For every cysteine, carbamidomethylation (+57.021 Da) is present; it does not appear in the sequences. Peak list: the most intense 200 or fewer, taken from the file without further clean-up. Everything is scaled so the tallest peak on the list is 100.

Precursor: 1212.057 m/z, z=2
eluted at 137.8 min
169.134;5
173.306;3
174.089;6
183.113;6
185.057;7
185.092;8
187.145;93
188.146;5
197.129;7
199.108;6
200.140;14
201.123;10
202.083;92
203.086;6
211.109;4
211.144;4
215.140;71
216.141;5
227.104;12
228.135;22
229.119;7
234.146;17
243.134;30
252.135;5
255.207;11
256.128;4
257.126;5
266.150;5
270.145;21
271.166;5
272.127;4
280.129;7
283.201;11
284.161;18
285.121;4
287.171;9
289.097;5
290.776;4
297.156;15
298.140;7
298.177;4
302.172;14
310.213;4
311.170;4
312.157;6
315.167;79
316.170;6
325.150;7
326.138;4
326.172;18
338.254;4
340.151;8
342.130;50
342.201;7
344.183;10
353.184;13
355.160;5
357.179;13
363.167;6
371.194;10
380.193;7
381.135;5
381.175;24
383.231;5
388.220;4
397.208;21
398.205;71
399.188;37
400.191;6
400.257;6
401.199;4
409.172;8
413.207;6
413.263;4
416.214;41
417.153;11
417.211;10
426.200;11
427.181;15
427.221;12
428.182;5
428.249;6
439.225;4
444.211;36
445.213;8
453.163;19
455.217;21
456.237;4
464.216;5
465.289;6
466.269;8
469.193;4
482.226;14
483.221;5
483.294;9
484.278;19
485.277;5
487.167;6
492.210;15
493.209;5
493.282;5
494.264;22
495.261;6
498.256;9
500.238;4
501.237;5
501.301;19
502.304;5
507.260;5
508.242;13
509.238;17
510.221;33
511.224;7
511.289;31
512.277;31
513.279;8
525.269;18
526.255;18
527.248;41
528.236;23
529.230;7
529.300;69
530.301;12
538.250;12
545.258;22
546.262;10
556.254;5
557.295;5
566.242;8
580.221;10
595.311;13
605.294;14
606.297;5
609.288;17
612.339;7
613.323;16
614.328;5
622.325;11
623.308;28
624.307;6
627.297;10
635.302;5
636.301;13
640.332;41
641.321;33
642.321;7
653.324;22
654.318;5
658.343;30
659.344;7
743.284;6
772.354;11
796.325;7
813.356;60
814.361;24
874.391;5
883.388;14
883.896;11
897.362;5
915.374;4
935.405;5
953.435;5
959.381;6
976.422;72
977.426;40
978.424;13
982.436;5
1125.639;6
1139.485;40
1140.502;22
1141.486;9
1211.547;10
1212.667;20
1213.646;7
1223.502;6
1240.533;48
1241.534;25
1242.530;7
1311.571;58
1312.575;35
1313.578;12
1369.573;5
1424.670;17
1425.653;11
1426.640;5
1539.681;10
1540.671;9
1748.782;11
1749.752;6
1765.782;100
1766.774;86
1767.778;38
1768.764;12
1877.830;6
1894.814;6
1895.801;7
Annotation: y_2 +SK at 234.15; y_3 +Y at 397.21; y_4 +Q at 525.27; y_5 +Q at 653.32; y_6 +C at 813.36; y_7 +Y at 976.42; y_8 +Y at 1139.49; y_9 +T at 1240.53; y_10 +A at 1311.57; y_11 +I at 1424.67; y_12 +D at 1539.68; y_14 +PE at 1765.78; y_14(2+) at 883.39; y_15 +E at 1894.81; b_2 +TI at 215.14; b_3 +S at 302.17; b_4 +N at 416.21; b_5 +L at 529.30; b_6 +E at 658.34; y_4-H2O at 507.26; y_4-NH3 at 508.24; y_5-NH3 at 636.30; y_6-NH3 at 796.33; y_9-NH3 at 1223.50; y_14-H2O(2+) at 874.39; b_2-H2O at 197.13; b_3-H2O at 284.16; b_4-H2O at 398.21; b_4-NH3 at 399.19; b_5-H2O at 511.29; b_5-NH3 at 512.28; b_6-H2O at 640.33; b_6-NH3 at 641.32; b_9-NH3 at 982.44; a_2 at 187.15; a_4 at 388.22; a_5 at 501.30; int SN-CO at 174.09; int IS-H2O at 183.11; int EP-CO at 199.11; int NL-CO at 200.14; int IS at 201.12; int SN at 202.08; int EP at 227.10; int NL at 228.14; int DI at 229.12; int LE at 243.13; int QQ at 257.13; int CQ at 289.10; int ISN-H2O at 297.16; int ISN at 315.17; int PED at 342.13; int NLE at 357.18; int CQQ at 417.15; int TYY at 428.18; int ISNL at 428.25; int SNLE at 444.21; int PEDI at 455.22; int YYC at 487.17; int PEDIA at 526.26; int YCQQ at 580.22; int PEDIAT at 627.30; a_2 iso1 at 188.15; int SN iso1 at 203.09; b_2 iso1 at 216.14; int ISN iso1 at 316.17; b_4-NH3 iso1 at 400.19; int SNLE iso1 at 445.21; a_5 iso1 at 502.30; b_5-NH3 iso1 at 513.28; b_5 iso1 at 530.30; b_6-NH3 iso1 at 642.32; b_6 iso1 at 659.34; y_6 iso1 at 814.36; y_14(2+) iso1 at 883.90; y_7 iso1 at 977.43; y_7 iso2 at 978.42; y_9 iso1 at 1241.53; y_9 iso2 at 1242.53; y_10 iso1 at 1312.58; y_10 iso2 at 1313.58; y_14 iso1 at 1766.77; y_14 iso2 at 1767.78
Assignment: TISNLEPEDIATYYCQQYSK (99%)
PTMs: only the fixed ones | Matched intensity: 66% | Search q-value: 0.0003 | Observed mass: 2422.099 Da | Specificity: one end was not made by the enzyme | Residues whose order the peaks leave open: T1-I2, P7-E8, S19-K20

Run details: The digest was prepared with trypsin. The instrument in this experiment was Q Exactive HF; ions were fragmented by HCD.